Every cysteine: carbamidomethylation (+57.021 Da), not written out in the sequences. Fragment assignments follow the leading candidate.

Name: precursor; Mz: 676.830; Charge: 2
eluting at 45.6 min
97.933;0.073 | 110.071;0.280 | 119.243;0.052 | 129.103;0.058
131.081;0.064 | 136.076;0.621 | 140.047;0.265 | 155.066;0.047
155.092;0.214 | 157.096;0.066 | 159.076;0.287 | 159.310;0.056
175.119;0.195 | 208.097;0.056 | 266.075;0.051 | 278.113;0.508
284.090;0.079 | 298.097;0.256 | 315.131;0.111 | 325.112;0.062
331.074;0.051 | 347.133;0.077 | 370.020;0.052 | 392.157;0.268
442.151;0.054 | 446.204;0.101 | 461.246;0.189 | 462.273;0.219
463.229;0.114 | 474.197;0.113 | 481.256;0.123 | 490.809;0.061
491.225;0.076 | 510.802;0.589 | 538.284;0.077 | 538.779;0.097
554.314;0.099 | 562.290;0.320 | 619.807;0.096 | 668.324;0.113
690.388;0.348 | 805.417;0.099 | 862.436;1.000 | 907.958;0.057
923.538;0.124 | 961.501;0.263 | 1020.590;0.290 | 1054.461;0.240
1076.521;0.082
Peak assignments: 862.436 -> y9; 136.076 -> Y immonium; 278.113 -> b3; 690.388 -> y7; 562.290 -> y6; 392.157 -> b4; 961.501 -> y10; 175.119 -> y1; 461.246 -> y5; 481.256 -> y10++; 463.229 -> a5; 668.324 -> prec-NH3++; 474.197 -> b5-NH3; 805.417 -> y8; 619.807 -> y12++; 491.225 -> b5; 157.096 -> internal VG; 129.103 -> internal VG-CO
Putative peptide: GGYNVGDKTSGAAR, near certain
Modifications: none; Calculated monoisotopic mass: 1351.6480 Da; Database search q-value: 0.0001; Order taken from the database: S10-A13

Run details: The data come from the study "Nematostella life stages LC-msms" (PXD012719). The sample was sourced from Nematostella vectensis. Proteins were cut into peptides with trypsin. Instrument: Q Exactive; fragmentation: HCD.